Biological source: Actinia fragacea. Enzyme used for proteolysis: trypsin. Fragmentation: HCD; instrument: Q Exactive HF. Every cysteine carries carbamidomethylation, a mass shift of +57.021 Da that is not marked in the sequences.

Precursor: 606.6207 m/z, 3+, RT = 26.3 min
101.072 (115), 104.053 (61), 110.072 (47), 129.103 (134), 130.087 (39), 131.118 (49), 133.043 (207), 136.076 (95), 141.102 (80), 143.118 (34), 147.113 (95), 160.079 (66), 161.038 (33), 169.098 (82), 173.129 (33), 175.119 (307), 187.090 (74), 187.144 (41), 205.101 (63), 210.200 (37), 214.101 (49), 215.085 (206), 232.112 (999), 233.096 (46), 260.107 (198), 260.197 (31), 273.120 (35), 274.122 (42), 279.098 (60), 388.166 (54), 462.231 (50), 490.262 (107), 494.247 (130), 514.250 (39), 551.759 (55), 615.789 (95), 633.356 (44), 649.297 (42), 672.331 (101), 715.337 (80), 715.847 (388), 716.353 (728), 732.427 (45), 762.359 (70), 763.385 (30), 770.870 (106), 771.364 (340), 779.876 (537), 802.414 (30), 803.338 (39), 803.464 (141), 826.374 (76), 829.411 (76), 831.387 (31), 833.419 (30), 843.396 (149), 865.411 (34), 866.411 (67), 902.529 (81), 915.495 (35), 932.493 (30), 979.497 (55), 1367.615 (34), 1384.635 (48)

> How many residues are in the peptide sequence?
A total of 15 residues.

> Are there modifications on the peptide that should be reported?
Nope.

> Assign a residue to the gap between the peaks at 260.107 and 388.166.
A gap of 128.059 fits glutamine (Q), residue mass 128.059.

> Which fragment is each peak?
232.112 (a2) | 779.876 (y13²⁺) | 715.847 (y12²⁺) | 771.364 (y13-NH3²⁺) | 175.119 (y1) | 133.043 (a1) | 260.107 (b2) | 101.072 (Imm-Q) | 490.262 (y4) | 770.870 (y13-H2O²⁺) | 672.331 (y11²⁺) | 615.789 (y10²⁺) | 829.411 (y14²⁺) | 388.166 (b3) | 273.120 (y2-NH3) | 831.387 (y7)

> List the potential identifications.
CVQSLQDRDPESLDR (0.99)

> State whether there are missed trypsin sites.
The missed-cleavage count is 1, with no cut after R8.

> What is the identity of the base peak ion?
m/z 232.112 = a2; the first 2 residues (CV), charge 1+, minus CO.